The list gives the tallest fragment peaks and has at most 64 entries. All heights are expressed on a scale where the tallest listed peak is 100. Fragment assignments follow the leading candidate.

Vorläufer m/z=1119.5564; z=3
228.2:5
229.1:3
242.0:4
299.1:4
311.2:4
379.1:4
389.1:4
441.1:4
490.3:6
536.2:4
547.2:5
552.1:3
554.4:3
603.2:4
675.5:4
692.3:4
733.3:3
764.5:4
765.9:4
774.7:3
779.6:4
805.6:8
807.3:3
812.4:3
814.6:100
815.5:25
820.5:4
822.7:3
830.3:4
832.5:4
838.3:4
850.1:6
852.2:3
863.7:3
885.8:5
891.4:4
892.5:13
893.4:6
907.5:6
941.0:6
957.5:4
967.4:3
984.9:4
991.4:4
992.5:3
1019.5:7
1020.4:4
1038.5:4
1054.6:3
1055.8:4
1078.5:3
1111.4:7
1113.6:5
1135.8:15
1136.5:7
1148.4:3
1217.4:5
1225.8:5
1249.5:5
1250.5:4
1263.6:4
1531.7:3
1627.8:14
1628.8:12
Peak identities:
| m/z | ion |
|---|---|
| 490.3 | y4 |
| 547.2 | y5 +G |
| 1019.5 | y10 |
| 1148.4 | y11 +E |
| 1249.5 | y12 +T |
| 765.9 | y15++ +PAL |
| 1627.8 | y16 +P |
| 814.6 | y16++ |
| 850.1 | y17++ +A |
| 1263.6 | y26++ |
| 603.2 | b5 |
| 830.3 | b7 +NI |
| 891.4 | y18-H2O++ |
| 812.4 | b7-H2O |
| 1020.4 | y10 13C |
| 1250.5 | y12 13C |
| 1628.8 | y16 13C |
First choice: EYPNVNIQIQAAGSATAPPALTEGTSNLGPMSR at M+1 (very likely, 85%)
Mods: none
Monoisotopic mass: 3354.6514 Da
Share of listed intensity explained: 45%
Order not shown by the fragments: E1-V5, N6-I7, Q8-T16, P19-L21, G24-L28, P30-R33

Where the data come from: Protein digestion was performed with trypsin. Measured on Orbitrap Fusion (HCD). Fragment m/z values are accurate only to about 0.5.